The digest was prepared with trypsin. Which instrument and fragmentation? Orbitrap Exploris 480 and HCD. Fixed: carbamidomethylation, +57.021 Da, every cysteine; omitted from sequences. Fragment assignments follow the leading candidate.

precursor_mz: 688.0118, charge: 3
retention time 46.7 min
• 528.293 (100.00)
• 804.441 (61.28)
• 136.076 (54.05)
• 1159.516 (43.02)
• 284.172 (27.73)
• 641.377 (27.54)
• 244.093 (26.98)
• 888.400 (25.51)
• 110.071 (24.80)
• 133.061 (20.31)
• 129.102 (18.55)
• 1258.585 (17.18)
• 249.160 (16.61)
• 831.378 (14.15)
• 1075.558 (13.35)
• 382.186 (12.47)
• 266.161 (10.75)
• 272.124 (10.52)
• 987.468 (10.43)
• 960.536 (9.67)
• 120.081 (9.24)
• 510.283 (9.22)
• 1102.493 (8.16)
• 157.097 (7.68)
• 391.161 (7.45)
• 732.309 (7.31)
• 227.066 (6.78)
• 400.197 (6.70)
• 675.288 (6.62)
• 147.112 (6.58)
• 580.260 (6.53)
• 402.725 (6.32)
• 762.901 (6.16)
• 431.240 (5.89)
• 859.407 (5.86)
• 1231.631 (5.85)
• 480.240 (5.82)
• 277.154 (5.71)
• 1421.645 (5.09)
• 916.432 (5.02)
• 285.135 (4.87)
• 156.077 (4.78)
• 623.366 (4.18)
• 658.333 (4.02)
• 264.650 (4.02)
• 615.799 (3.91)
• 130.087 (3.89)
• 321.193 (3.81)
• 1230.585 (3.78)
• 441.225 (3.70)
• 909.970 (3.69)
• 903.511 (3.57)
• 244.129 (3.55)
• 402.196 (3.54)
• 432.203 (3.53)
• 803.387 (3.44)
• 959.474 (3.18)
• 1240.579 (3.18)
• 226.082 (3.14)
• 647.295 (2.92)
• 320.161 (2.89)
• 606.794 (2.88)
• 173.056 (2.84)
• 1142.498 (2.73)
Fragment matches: {"y1 +K": 147.112, "y2 +H": 284.172, "y3 +F": 431.240, "y4 +P": 528.293, "y4(2+)": 264.650, "y5 +L": 641.377, "y5(2+)": 321.193, "y6 +Y": 804.441, "y6(2+)": 402.725, "y7 +V": 903.511, "y8 +G": 960.536, "y9 +D": 1075.558, "y14(2+)": 762.901, "y16(2+) +FF": 909.970, "b2 +DQ": 244.093, "b3 +F": 391.161, "b5 +FH": 675.288, "b6 +G": 732.309, "b7 +V": 831.378, "b8 +G": 888.400, "b9 +V": 987.468, "b10 +D": 1102.493, "b11 +G": 1159.516, "b11(2+)": 580.260, "b12 +V": 1258.585, "b13 +Y": 1421.645, "y1-H2O": 129.102, "y1-NH3": 130.087, "y2-H2O": 266.161, "y4-H2O": 510.283, "b2-H2O": 226.082, "b2-NH3": 227.066, "b11-NH3": 1142.498, "b12-H2O": 1240.579, "a5": 647.295, "a7": 803.387, "a9": 959.474, "a12": 1230.585, "int(GV)": 157.097, "int(DG)": 173.056, "int(YL-CO)": 249.160, "int(GVD)": 272.124, "int(YL)": 277.154, "int(FH)": 285.135, "int(GVY)": 320.161, "int(PFH)": 382.186, "int(FFH)": 432.203, "int(FHGV)": 441.225, "immonium H": 110.071, "immonium F": 120.081, "immonium Y": 136.076}
Putative peptide: DQFFHGVGVDGVYLPFHK
Chance of being right: 99%
Calculated mass: 2061.0108 Da | Bonds covered: 16 of 17 | Precursor neutral mass: 2061.014 Da